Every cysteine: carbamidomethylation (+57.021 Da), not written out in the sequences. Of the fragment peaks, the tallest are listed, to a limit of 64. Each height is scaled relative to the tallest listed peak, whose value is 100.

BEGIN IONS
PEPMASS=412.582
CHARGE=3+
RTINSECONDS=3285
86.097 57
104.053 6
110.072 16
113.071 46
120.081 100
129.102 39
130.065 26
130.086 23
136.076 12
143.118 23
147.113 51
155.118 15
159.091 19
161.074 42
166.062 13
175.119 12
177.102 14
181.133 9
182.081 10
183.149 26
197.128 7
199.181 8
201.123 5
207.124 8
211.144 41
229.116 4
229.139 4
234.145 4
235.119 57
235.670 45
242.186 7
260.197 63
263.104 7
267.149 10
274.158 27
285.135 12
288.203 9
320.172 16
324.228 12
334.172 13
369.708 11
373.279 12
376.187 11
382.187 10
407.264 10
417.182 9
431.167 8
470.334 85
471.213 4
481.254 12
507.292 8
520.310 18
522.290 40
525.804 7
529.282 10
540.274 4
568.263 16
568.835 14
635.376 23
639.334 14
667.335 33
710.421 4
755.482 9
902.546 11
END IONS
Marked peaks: y1 +K (147.113), y2 +L (260.197), y3 +I (373.279), y4 +P (470.334), y4^2 (235.670), y6 +WV (755.482), y7 +F (902.546), y8^2 +H (520.310), y9^2 +P (568.835), b2 +VP (197.128), b4 +HF (481.254), b5 +W (667.335), b5^2 (334.172), y1-H2O (129.102), y1-NH3 (130.086), y2-H2O (242.186), int. PI-CO (183.149), int. PH-CO (207.124), int. PI (211.144), int. PH (235.119), int. HF (285.135), int. PIL (324.228), int. PHF (382.187), int. HFW (471.213), int. PHFW (568.263), imm L/I (86.097), imm H (110.072), imm F (120.081), imm W (159.091)
First choice: VPHFWVPILK (0.99)
Monoisotopic mass: 1234.7226 Da
Share of listed intensity explained: 63%
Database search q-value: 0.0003
Protein: 39S ribosomal protein L28, mitochondrial (PSYICH_LOCUS14049, A0A9P0DCJ8)
Location: 103-112
Species: Psylliodes chrysocephalus
Observed mass: 1234.724 Da
Order not shown by the fragments: none

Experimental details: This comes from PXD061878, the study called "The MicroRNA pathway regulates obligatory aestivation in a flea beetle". Organism of origin: Psylliodes chrysocephalus. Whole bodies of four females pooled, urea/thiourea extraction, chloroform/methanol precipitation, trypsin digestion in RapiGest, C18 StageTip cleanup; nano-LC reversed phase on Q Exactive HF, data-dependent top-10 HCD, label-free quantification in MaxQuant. The sample: material: whole body, adult females (pool of 4). Protein cleavage by trypsin. Fragmented by HCD.